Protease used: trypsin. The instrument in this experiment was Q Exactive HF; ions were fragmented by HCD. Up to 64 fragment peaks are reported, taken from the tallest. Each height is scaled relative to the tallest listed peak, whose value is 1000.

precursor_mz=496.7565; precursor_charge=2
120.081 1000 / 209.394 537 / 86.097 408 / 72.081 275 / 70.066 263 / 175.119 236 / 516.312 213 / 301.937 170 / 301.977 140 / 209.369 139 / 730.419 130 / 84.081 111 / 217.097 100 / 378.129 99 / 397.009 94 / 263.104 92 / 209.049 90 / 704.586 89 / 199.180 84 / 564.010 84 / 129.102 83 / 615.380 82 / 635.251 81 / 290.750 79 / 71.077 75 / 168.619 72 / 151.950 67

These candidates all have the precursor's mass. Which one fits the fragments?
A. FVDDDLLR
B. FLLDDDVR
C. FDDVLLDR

C, namely FDDVLLDR. Number of matched b and y ions: 2 for A, 1 for B and 6 for C.

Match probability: 0.95
Explained peaks: 72.08 [imm. V], 86.10 [imm. L/I], 120.08 [imm. F], 175.12 [y1], 263.10 [b2], 378.13 [b3], 516.31 [y4], 615.38 [y5], 730.42 [y6]